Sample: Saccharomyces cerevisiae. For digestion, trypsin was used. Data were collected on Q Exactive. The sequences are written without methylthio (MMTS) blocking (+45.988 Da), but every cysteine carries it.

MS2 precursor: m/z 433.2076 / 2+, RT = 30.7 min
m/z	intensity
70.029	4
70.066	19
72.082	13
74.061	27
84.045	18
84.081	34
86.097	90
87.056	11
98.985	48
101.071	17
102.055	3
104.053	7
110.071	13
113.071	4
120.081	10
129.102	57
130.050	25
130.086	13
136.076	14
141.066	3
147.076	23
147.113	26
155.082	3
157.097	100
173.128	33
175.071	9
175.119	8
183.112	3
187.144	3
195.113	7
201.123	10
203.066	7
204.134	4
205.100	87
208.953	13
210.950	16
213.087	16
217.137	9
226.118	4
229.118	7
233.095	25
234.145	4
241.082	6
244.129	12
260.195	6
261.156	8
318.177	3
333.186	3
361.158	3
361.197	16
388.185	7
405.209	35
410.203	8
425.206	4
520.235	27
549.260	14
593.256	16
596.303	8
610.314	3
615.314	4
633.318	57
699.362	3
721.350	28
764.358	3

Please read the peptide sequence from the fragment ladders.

Precursor record: m/z 433.2076 | charge 2+ | neutral mass 864.401 Da.

For the y series, read from the C-terminus and start from water plus a proton (19.018):
y1 147.113: +128.095 = K
y2 261.156: +114.043 = N
y3 318.177: +57.021 = G
y4 405.209: +87.032 = S
y5 520.235: +115.026 = D
y6 633.318: +113.083 = L/I
y7 764.358: +131.040 = M
Remainder from the last y ion to MH+: 101.05 = T

Calculated mass 864.401 Da; matched peptide TMIDSGNK. These steps cannot tell L from I.

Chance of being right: 99%
Peak labels: {"Imm-L/I": 86.10, "a2": 205.10, "y6": 633.32, "y1-H2O": 129.10, "y4": 405.21, "Imm-K-NH3": 84.08, "a1": 74.06, "y5": 520.24, "y1": 147.11, "b2": 233.10, "y1-NH3": 130.09, "y2-NH3": 244.13, "Imm-N": 87.06, "y2": 261.16, "y4-NH3": 388.19, "Imm-M": 104.05, "y6-H2O": 615.31, "y3": 318.18, "y7": 764.36}